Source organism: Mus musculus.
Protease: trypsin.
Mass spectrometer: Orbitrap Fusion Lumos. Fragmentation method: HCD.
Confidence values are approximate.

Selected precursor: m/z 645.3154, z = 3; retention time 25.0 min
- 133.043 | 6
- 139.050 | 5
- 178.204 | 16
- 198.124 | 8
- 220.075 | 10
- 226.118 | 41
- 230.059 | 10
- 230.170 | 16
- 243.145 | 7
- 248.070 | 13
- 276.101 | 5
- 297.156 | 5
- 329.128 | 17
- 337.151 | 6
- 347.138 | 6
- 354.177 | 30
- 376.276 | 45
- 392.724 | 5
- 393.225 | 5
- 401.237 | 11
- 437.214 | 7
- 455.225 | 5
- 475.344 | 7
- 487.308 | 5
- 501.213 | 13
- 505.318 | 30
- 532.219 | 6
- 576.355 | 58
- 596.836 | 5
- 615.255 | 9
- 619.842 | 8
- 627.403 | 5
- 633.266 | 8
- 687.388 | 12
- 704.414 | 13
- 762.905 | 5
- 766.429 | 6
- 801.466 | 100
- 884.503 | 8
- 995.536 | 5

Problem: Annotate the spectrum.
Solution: 376.276 y1 +K(+229.16), 505.318 y2 +E, 576.355 y3 +A, 704.414 y4 +Q, 801.466 y5 +P, 401.237 y5^2+, 248.070 b2 +C(+57.02)S, 347.138 b3 +V, 532.219 b5 +NA, 633.266 b6 +T, 487.308 y2-H2O, 687.388 y4-NH3, 392.724 y5-NH3^2+, 884.503 y6-CH4SO, 230.059 b2-H2O, 329.128 b3-H2O, 615.255 b6-H2O, 133.043 a1, 220.075 a2, 198.124 int PQ-CO, 226.118 int PQ, 276.101 int QM(+15.99), 297.156 int PQA, 354.177 int PQQ, 455.225 int TPQQ, 501.213 int PQQM(+15.99), 230.170 whole tag

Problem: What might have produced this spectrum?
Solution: C(+57.02)SVNATPQQM(+15.99)PQAEK(+229.16) (95%); alternatively C(+57.02)SVNATP(+15.99)QQMPQAEK(+229.16) (5%)

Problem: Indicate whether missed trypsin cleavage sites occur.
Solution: None were missed.

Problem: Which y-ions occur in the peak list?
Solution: y1, y2, y3, y4 and y5.